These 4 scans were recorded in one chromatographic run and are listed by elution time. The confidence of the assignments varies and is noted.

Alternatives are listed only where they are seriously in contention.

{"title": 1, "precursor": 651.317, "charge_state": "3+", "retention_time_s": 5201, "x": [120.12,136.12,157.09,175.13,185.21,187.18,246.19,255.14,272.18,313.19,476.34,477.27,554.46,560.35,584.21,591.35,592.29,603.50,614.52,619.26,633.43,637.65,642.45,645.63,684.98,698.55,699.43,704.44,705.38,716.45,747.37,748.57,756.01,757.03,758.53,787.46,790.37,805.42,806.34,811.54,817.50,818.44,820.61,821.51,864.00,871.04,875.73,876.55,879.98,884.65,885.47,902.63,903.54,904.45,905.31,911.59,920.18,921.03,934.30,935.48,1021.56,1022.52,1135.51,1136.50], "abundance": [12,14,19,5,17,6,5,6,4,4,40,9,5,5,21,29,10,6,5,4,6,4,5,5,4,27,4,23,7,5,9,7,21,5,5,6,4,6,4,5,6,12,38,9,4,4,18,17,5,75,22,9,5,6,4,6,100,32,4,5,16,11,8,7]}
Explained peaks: 175.13 is y1 +R | 272.18 is y2 +P | 476.34 is y4 +GF | 591.35 is y5 +D | 704.44 is y6 +L | 817.50 is y7 +L | 1021.56 is y9 +GF | 698.55 is y12(2+) +CRN[+0.9840] | 756.01 is y13(2+) +D | 820.61 is y14(2+) +E | 884.65 is y15(2+) +Q | 920.18 is y16(2+) +A | 185.21 is b2 +IA | 313.19 is b3 +Q | 1135.51 is b10 | 120.12 is immonium F | 477.27 is y4 13C | 592.29 is y5 13C | 705.38 is y6 13C | 1022.52 is y9 13C
Call: IAQEDCRN[+0.9840]GFLLDGFPR
Assignment confidence: 40%

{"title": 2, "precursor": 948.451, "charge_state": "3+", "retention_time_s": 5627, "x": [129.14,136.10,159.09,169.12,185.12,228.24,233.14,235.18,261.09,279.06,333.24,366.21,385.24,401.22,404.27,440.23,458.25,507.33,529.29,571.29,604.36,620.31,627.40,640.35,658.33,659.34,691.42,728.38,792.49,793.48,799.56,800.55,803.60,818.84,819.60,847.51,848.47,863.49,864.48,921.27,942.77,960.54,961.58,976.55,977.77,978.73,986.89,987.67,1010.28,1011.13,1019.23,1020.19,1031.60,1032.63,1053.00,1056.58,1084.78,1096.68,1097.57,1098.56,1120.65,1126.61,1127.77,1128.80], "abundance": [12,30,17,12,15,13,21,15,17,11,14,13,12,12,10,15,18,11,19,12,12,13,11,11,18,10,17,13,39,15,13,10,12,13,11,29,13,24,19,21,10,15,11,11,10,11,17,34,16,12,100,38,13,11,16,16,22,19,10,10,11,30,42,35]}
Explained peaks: 507.33 is y4 | 620.31 is y5 +I | 691.42 is y6 +A | 792.49 is y7 +T | 863.49 is y8 +A | 976.55 is y9 +L | 1120.65 is y11 +GS | 818.84 is y16(2+) | 921.27 is y18(2+) +GF | 1019.23 is y20(2+) +PV | 1084.78 is y21(2+) +M | 1127.77 is y22(2+) +S | 261.09 is b2 +EM | 401.22 is b4-H2O | 458.25 is b5-H2O | 571.29 is b6-H2O | 658.33 is b7-H2O | 233.14 is a2 | 942.77 is precursor-H2O(3+) | 793.48 is y7 13C
Call: EMASGLSMPVGFKN(deam)GTDGSLATAINAM(ox)R
Assignment confidence: 80%

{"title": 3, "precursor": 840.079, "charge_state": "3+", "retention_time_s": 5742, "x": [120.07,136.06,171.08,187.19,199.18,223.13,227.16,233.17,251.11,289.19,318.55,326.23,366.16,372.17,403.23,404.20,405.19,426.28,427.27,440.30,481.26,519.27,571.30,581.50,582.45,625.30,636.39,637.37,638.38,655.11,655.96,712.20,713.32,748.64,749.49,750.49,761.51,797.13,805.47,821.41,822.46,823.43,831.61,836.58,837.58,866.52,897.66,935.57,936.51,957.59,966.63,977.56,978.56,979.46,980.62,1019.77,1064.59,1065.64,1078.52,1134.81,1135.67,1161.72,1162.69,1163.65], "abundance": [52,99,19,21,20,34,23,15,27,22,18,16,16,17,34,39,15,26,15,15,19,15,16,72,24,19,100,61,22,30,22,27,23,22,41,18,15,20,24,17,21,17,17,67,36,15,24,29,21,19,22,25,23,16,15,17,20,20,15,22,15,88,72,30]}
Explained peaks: 289.19 is y3 +GGR | 426.28 is y4 +H | 636.39 is y6 +PL | 749.49 is y7 +L | 836.58 is y8 +S | 935.57 is y9 +V | 1064.59 is y10 +E | 1161.72 is y11 +P | 581.50 is y11(2+) | 655.11 is y12(2+) +F | 712.20 is y13(2+) +N | 761.51 is y14(2+) +V | 797.13 is y15(2+) +A | 1019.77 is y20(2+) | 1134.81 is y22(2+) +DN(deam) | 251.11 is b2 +YS | 366.16 is b3 +D | 481.26 is b4 +N(deam) | 625.30 is b6 +GS | 831.61 is y16-H2O(2+) | 233.17 is b2-H2O | 821.41 is b8-H2O | 1078.52 is b11-H2O | 223.13 is a2 | 120.07 is immonium F | 136.06 is immonium Y | 750.49 is y7 13C | 837.58 is y8 13C | 936.51 is y9 13C | 1162.69 is y11 13C
Call: YSDN(deam)GSTLSAVNFPEVSLPLHGGR
Assignment confidence: 85%
Cleavages seen: 16 of 23
Order not shown by the fragments: Y1-S2, G5-S6, T7-S9, P19-L20, G22-R24

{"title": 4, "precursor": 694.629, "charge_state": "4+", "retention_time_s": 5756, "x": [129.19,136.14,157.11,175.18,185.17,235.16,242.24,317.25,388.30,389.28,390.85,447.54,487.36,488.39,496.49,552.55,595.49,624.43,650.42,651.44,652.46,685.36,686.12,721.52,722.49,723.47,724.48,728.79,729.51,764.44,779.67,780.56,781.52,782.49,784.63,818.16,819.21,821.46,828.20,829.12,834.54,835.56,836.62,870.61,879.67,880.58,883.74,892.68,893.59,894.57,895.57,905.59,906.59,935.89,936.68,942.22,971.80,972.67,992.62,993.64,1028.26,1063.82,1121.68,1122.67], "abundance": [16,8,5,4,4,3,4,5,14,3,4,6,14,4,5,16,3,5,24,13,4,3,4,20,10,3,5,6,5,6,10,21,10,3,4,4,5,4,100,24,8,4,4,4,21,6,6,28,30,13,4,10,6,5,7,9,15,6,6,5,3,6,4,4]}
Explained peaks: nothing assigned
Call: unassigned

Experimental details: Protease: trypsin. Acquired on Orbitrap Fusion with HCD. MS2 resolution: low (0.5 m/z tolerance).